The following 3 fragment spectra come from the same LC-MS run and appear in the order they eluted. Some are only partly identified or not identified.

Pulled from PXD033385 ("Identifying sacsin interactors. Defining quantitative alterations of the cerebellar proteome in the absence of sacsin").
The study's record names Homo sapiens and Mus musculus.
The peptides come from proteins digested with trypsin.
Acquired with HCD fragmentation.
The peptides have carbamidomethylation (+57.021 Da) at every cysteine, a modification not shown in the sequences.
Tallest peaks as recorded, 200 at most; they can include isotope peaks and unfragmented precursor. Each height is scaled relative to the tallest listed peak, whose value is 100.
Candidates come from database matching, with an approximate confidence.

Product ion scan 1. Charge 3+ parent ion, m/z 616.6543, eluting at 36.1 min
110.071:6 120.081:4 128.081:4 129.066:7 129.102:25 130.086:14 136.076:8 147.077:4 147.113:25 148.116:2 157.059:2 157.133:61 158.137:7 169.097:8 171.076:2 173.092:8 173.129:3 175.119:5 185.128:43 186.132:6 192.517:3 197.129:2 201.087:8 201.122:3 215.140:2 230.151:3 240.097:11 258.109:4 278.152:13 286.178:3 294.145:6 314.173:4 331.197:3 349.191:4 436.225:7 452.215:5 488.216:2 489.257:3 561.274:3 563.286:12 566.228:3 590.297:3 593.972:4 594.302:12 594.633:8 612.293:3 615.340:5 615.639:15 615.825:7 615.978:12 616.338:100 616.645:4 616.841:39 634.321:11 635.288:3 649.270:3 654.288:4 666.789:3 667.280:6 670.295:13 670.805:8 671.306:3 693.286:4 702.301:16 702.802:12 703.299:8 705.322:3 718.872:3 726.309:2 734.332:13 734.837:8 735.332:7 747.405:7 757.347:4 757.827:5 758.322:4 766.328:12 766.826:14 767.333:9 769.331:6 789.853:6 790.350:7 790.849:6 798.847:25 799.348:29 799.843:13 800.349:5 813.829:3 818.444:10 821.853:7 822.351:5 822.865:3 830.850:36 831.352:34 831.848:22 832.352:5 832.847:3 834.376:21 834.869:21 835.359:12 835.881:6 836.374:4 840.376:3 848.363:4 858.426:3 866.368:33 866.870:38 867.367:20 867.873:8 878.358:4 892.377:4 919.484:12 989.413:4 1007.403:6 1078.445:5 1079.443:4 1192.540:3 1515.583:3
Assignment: unassigned

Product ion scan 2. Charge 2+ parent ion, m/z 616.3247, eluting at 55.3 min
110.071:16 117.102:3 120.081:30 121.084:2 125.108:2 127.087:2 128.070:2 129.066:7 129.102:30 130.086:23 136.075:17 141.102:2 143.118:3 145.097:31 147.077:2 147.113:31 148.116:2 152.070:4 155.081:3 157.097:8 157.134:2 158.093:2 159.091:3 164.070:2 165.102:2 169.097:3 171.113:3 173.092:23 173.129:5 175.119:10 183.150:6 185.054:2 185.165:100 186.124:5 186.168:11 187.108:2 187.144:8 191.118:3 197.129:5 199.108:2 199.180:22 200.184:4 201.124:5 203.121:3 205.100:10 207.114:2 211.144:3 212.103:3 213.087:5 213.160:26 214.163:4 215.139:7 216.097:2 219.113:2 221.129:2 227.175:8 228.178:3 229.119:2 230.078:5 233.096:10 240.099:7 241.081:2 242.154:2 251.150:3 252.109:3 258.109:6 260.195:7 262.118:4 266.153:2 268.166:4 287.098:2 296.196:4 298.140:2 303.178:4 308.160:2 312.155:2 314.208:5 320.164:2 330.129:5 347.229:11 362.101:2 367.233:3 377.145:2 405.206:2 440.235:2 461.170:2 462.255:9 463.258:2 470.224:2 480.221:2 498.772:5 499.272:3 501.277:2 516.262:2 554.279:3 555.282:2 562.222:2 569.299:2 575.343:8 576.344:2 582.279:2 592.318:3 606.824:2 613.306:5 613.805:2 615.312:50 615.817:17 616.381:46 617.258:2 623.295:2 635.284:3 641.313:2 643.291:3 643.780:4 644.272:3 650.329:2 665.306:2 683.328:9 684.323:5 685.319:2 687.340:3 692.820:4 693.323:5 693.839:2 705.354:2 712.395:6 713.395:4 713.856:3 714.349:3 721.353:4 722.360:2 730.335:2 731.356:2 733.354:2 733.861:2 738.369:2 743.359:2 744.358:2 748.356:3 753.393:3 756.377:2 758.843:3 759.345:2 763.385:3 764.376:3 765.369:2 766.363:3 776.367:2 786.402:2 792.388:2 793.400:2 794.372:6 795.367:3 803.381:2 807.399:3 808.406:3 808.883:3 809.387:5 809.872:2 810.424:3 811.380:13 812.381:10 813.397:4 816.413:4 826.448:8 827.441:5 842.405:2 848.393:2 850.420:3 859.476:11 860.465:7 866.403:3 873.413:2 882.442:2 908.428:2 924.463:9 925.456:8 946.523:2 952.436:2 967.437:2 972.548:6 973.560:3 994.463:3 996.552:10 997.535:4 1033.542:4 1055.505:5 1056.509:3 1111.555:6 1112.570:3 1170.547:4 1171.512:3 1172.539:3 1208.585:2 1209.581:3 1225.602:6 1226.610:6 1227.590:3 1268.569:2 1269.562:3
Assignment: none found

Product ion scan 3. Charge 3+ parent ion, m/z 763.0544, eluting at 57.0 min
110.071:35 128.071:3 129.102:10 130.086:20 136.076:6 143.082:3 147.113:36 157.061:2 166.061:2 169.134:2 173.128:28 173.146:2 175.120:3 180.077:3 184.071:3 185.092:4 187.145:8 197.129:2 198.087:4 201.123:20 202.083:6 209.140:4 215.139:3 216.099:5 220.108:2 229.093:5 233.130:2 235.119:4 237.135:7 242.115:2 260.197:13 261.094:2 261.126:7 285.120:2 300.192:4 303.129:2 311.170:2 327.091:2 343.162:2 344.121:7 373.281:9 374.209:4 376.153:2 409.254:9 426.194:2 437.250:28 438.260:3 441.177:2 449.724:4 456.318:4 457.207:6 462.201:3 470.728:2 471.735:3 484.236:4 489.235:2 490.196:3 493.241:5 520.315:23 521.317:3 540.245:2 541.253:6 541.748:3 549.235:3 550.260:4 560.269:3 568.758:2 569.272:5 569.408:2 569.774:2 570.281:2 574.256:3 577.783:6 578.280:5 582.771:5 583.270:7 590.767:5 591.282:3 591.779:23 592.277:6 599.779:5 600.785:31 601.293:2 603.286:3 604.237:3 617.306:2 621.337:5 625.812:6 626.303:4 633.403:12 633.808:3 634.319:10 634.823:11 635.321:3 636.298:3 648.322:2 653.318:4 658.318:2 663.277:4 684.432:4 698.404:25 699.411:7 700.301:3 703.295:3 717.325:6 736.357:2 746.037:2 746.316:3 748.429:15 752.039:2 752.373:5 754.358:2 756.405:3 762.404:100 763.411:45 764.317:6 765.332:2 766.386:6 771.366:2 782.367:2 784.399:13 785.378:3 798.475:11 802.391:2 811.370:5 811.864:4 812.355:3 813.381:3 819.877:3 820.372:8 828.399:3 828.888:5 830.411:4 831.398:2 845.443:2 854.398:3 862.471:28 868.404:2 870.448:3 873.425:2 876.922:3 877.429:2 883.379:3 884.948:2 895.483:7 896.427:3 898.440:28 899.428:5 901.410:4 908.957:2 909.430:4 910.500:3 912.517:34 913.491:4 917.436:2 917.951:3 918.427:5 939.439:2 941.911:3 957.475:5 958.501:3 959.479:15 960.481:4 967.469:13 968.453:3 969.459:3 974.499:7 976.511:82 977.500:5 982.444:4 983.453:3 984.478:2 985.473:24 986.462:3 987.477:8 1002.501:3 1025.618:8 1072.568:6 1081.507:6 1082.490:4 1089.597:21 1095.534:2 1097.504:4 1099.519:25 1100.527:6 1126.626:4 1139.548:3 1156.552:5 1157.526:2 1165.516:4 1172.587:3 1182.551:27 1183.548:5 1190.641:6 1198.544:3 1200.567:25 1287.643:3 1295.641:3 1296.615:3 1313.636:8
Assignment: not identified